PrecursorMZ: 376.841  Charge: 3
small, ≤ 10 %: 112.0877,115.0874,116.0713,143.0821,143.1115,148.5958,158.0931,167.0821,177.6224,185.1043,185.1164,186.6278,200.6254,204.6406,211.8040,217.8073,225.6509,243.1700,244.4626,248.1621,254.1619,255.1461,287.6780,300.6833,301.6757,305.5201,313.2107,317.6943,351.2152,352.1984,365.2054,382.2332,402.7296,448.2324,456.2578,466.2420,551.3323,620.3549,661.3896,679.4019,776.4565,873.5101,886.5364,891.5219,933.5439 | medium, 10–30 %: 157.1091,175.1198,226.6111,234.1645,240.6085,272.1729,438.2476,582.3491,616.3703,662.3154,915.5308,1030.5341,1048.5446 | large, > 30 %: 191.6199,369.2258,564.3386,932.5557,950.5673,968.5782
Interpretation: RRS[Phospho]IS[Phospho]PPR
Certainty: 0.99
PTMs: phosphorylation on S3 and phosphorylation on S5 | Formula: C40H75N17O17P2 | Bonds covered: 5 of 7 | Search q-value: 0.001 | From protein: Uncharacterized protein (A0A913XY91) | Residues: 156-163 | Precursor neutral mass: 1127.501 Da
Ion assignments: 112.0877 immonium R-NH3 | 148.5958 b2-NH3 2+ | 157.1091 b2 2+ | 158.0931 y1-NH3 | 175.1198 y1 | 185.1164 y3 2+ | 191.6199 b3-H3PO4 2+ | 240.6085 b3 2+ | 248.1621 b4-H3PO4 2+ | 254.1619 y2-H2O | 255.1461 y2-NH3 | 272.1729 y2 | 313.2107 b2 | 351.2152 y3-H2O | 352.1984 y3-NH3 | 369.2258 y3 | 382.2332 b3-H3PO4 | 438.2476 y4-H3PO4 | 551.3323 y5-H3PO4 | 662.3154 b5-H3PO4

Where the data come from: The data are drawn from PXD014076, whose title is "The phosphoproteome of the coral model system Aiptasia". Origin (species): Exaiptasia diaphana. The sample: material: whole anemones; extract: TiO2 phosphopeptide enrichment after high pH fractionation. The peptides result from digestion with trypsin. Processing: isotope clusters collapsed and converted to charge 1; other peaks left as measured.